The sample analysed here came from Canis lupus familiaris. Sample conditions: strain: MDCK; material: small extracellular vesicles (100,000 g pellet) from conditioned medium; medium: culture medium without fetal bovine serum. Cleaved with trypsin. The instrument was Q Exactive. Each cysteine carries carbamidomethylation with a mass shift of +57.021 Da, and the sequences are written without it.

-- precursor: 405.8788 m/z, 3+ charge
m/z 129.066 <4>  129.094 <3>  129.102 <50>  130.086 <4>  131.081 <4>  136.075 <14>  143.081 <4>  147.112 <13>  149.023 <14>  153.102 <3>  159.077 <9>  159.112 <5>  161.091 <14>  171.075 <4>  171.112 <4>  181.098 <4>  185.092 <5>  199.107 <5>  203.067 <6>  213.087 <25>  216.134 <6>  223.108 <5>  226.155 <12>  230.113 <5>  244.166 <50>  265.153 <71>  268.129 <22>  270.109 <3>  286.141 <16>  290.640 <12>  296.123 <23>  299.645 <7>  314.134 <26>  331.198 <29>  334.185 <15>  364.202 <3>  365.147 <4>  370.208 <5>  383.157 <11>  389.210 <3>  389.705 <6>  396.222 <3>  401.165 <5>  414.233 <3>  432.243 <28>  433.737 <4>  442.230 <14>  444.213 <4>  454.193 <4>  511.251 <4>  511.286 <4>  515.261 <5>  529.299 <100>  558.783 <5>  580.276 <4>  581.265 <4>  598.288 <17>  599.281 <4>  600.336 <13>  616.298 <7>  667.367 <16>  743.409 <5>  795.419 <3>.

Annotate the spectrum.
y1-H2O+ = 129.10, y1-NH3+ = 130.09, int(SA-CO) = 131.08, y1+ = 147.11, int(SA) = 159.08, int(SP) = 185.09, b2-NH3+ = 199.11, int(PD) = 213.09, b2+ = 216.13, y2-H2O+ = 226.16, y2+ = 244.17, y5++ = 265.15, int(PTS-H2O) = 268.13, int(PTS) = 286.14, int(PDT-H2O) = 296.12, b6-H2O++ = 299.65, int(PDT) = 314.13, y3+ = 331.20, int(PDTS) = 401.17, y4-H2O+ = 414.23, y4+ = 432.24, int(KPDT) = 442.23, b5-H2O+ = 511.25, y5-H2O+ = 511.29, y5+ = 529.30, b6-H2O+ = 598.29, y6+ = 600.34, b6+ = 616.30

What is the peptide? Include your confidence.
SKPDTSAPTSPK
Confidence: 99%